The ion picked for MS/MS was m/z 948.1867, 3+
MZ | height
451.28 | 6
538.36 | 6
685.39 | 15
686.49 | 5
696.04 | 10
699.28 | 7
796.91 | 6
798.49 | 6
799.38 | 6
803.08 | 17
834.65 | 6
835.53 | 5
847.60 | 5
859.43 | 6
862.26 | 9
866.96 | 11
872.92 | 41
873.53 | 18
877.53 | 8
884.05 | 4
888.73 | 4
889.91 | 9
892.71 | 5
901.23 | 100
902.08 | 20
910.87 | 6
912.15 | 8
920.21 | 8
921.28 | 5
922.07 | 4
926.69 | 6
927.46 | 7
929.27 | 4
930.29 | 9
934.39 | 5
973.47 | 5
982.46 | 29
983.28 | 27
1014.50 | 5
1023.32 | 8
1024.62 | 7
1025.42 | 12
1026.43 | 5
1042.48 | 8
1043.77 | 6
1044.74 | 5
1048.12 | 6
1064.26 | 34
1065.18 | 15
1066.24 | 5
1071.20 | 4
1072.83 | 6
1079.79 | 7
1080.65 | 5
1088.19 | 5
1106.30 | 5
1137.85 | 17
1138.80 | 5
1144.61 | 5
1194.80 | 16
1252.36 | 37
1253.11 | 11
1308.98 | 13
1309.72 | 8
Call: IIIDNM[+15.9949]YYPVTLDVLHQIFSK[+304.2071]
ID confidence: 0.99
Molecular formula: C127[13C]7H209N27[15N]2O36S | Monoisotopic mass: 2841.5311 Da | Cleavages seen: 14 of 20 | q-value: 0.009 | Source protein: Polypyrimidine tract-binding protein 2 (PTBP2, Q9UKA9) | Position in protein: 183-203 | Neutral mass: 2841.538 Da
What each peak is: y1 = 451.28, y2 = 538.36, y3 = 685.39, y3 isotope = 686.49, y9(2+) = 696.04, y4 = 798.49, y11(2+) = 803.08, b7-NH3 = 862.26, y19(3+) = 872.92, y13(2+) = 901.23, y5 = 926.69, y14(2+) = 982.46, b8-NH3 = 1025.42, b8-NH3 isotope = 1026.43, b8 = 1042.48, y15(2+) = 1064.26, b18(2+) = 1079.79, y16(2+) = 1137.85, y17(2+) = 1194.80, y18(2+) = 1252.36, y19(2+) = 1308.98

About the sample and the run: Biological source: Homo sapiens. Digestion was done with trypsin. Precursors were fragmented using CID; instrument: Orbitrap Eclipse. Fragment tolerance: 0.5 m/z.